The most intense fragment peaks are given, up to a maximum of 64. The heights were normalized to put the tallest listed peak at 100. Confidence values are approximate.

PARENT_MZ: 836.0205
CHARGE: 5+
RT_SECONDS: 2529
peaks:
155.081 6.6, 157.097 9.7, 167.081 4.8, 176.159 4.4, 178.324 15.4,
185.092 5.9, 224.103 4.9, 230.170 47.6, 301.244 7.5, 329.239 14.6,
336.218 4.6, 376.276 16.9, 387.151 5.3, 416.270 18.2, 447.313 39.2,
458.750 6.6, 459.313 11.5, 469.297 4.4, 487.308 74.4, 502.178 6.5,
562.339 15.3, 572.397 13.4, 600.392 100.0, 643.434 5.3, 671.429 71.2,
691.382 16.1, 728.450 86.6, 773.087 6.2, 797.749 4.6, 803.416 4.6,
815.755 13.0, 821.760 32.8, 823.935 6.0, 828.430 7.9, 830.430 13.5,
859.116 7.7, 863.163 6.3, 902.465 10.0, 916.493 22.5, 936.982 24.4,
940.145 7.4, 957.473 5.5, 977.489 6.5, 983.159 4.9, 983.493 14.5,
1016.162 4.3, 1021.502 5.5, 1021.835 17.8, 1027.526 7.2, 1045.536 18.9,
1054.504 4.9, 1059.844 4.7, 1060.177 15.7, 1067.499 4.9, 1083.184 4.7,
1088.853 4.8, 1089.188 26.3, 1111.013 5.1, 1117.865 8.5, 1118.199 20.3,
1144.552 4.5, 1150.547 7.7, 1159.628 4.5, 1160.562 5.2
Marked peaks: 155.081 internal GP | 157.097 internal PS-CO | 167.081 internal PS-H2O | 185.092 internal PS | 230.170 cleaved tag | 301.244 a1 | 329.239 b1 | 376.276 y1 | 387.151 internal PSSD | 416.270 b2 | 447.313 y2 | 458.750 y6²⁺ | 459.313 a3 | 469.297 b3-H2O | 487.308 b3 | 502.178 internal ENEE | 562.339 y3 | 572.397 a4 | 600.392 b4 | 643.434 a5 | 671.429 b5 | 691.382 y4 | 728.450 b6 | 773.087 y14³⁺ | 823.935 y10²⁺ | 828.430 internal PEK(+229.16)ED | 859.116 y16³⁺ | 916.493 y6 | 936.982 y12²⁺ | 940.145 y18³⁺ | 957.473 internal PEK(+229.16)EDE | 983.159 y19³⁺ | 983.493 y19³⁺+i | 1021.502 y20³⁺ | 1021.835 y20³⁺+i | 1027.526 y7-H2O | 1045.536 y7 | 1059.844 y21³⁺ | 1060.177 y21³⁺+i | 1088.853 y22³⁺ | 1117.865 y23³⁺ | 1118.199 y23³⁺+i | 1160.562 y8
Best hit: (+229.16)-VSALAGPSSDDENEEESK(+229.16)PEK(+229.16)EDEPQEDAK(+229.16)
Estimated confidence: 0.99
Next best: n/a
Modifications: a TMT 6/10/11-plex tag on the N-terminus, a TMT 6/10/11-plex tag on K18, a TMT 6/10/11-plex tag on K21 and a TMT 6/10/11-plex tag on K30
Error: -0.7 ppm
Matched intensity: 81%
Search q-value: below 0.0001
Neutral mass: 4175.066 Da
Stretches of unproven order: N13-E14, S17-K18, P19-E20, K21-E22, P25-Q26

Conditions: Sample source (organism): Mus musculus. Sample details: strain: C57BL/6J; material: quadriceps muscle; extract: TiO2 phosphopeptide enrichment (acetyl-lysine flow-through); sex: female; mixed groups: young, aged, aged + Corylin, pooled reference. Protein digestion was performed with trypsin. The peptides were measured on Orbitrap Fusion Lumos.